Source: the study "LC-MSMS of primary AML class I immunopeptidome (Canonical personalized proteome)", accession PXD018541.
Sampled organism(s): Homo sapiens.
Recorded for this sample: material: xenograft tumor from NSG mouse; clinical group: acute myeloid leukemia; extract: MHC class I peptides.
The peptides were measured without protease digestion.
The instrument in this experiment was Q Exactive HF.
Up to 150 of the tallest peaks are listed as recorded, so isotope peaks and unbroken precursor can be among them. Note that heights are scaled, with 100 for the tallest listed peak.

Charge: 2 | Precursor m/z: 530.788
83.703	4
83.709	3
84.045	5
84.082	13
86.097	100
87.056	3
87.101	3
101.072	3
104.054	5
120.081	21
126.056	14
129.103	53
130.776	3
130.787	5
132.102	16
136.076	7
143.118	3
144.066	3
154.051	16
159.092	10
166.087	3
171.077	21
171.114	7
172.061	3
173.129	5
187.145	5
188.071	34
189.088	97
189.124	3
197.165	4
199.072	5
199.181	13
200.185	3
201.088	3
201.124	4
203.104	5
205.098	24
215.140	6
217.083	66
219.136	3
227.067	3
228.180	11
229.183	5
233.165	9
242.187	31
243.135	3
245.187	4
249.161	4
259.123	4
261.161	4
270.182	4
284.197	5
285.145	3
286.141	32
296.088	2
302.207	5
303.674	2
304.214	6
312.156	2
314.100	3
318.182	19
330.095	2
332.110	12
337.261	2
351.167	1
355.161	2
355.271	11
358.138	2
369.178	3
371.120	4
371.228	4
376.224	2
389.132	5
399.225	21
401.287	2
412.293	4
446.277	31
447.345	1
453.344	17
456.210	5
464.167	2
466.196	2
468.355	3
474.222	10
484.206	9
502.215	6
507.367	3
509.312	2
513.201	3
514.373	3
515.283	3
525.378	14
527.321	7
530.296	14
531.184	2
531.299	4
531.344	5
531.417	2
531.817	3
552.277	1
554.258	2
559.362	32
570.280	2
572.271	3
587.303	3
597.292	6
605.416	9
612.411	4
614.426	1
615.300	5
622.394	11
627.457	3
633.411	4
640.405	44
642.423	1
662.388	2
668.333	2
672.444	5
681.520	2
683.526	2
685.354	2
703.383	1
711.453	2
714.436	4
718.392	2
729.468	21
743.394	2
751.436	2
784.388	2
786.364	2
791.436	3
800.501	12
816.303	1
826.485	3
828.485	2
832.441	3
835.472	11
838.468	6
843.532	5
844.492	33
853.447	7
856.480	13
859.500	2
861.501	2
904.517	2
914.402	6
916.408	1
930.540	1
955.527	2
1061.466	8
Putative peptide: SEDGLLKLW, 0.99
Chemical formula: C49H77N11O15; Theoretical neutral mass: 1059.5601 Da; Share of listed intensity explained: 52%; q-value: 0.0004; Protein: WD40 repeat-containing protein SMU1 (SMU1, Q2TAY7); Protein's organism: Homo sapiens; Precursor neutral mass: 1059.561 Da; Order not fixed by the main ion series: S1-E2
Peak annotations: 205.10 -> y1, 318.18 -> y2, 446.28 -> y3, 559.36 -> y4, 672.44 -> y5, 729.47 -> y6, 844.49 -> y7, 217.08 -> b2, 332.11 -> b3, 389.13 -> b4, 502.22 -> b5, 615.30 -> b6, 743.39 -> b7, 856.48 -> b8, 826.49 -> y7-H2O, 955.53 -> y8-H2O, 199.07 -> b2-H2O, 314.10 -> b3-H2O, 371.12 -> b4-H2O, 484.21 -> b5-H2O, 597.29 -> b6-H2O, 838.47 -> b8-H2O, 189.09 -> a2, 474.22 -> a5, 587.30 -> a6, 828.49 -> a8, 143.12 -> int(GL-CO), 171.11 -> int(GL), 242.19 -> int(LK), 284.20 -> int(GLL), 286.14 -> int(DGL), 355.27 -> int(LLK), 399.23 -> int(DGLL), 412.29 -> int(GLLK), 468.36 -> int(LLKL), 84.05 -> imm(E-H2O), 84.08 -> imm(K-NH3), 86.10 -> imm(L/I), 159.09 -> imm(W), 87.10 -> imm(L/I) 13C